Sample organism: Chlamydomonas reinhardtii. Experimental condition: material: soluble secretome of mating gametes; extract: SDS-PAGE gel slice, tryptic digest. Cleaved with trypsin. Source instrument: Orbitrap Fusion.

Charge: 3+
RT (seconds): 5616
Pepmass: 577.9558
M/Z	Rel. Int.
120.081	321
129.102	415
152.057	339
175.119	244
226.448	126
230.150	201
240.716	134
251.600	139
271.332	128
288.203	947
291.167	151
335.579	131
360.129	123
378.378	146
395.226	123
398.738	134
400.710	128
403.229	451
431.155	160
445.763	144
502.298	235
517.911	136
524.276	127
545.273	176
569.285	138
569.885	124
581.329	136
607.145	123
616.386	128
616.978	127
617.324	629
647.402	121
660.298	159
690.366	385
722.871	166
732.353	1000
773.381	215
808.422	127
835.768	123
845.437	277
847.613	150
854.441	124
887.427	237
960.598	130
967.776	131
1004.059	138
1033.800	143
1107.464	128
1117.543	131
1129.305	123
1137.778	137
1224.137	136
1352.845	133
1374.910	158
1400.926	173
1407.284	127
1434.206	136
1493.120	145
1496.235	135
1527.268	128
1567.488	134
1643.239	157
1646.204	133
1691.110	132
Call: TKWEDLNLDDVDIR, 0.99
PTMs: none; Formula: C75H118N20O27; Intensity explained: 39%; Cleavages seen: 11 of 13; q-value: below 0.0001; Measured neutral mass: 1730.846 Da
Peaks accounted for: y6 (732.353); y2 (288.203); y5 (617.324); y3 (403.229); y7 (845.437); y1 (175.119); b7 (887.427); y4 (502.298); b6 (773.381); b2 (230.150); b4 (545.273); internal WED (431.155); b5 (660.298)